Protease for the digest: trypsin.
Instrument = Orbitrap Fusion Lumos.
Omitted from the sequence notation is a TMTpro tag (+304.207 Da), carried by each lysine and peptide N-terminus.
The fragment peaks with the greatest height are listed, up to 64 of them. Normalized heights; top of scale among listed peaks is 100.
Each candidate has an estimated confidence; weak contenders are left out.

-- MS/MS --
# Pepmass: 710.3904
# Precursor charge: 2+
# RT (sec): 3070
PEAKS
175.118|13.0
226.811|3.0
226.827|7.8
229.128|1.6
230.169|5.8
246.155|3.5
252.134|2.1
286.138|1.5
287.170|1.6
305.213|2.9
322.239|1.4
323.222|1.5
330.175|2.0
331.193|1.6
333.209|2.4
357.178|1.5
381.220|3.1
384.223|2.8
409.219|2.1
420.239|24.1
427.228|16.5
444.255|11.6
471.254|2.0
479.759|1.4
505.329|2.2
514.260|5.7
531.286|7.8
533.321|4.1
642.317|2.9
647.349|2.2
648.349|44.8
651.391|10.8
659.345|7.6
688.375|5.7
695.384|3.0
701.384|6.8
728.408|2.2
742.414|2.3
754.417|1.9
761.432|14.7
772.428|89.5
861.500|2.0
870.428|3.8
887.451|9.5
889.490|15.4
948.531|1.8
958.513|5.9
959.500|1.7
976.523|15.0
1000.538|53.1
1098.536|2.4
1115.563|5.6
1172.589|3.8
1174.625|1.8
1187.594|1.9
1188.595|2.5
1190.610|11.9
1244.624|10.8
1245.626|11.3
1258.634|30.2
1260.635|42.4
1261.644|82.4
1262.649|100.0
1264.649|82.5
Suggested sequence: DIDIQSPTAR
Confidence: 0.99
Close rivals: n/a
Modifications: only the fixed ones
Elemental formula: C54[13C]7H103N15[15N]2O21
Backbone bonds with an ion: 8 of 9
Measured neutral mass: 1418.766 Da
Residues the ladder does not order: P7-T8
Peak annotations: 175.12 (y1+); 246.16 (y2+); 444.26 (y4+); 531.29 (y5+); 659.35 (y6+); 330.18 (y6++); 772.43 (y7+); 887.45 (y8+); 1000.54 (y9+); 420.24 (b1+); 533.32 (b2+); 648.35 (b3+); 761.43 (b4+); 889.49 (b5+); 976.52 (b6+); 1174.63 (b8+); 229.13 (y2-NH3+); 427.23 (y4-NH3+); 514.26 (y5-NH3+); 642.32 (y6-NH3+); 754.42 (y7-H2O+); 870.43 (y8-NH3+); 958.51 (b6-H2O+); 959.50 (b6-NH3+); 505.33 (a2+); 861.50 (a5+); 948.53 (a6+); 701.38 (p-H2O++); 286.14 (internal SPT); 357.18 (internal DIQ); 305.21 (cleaved tag)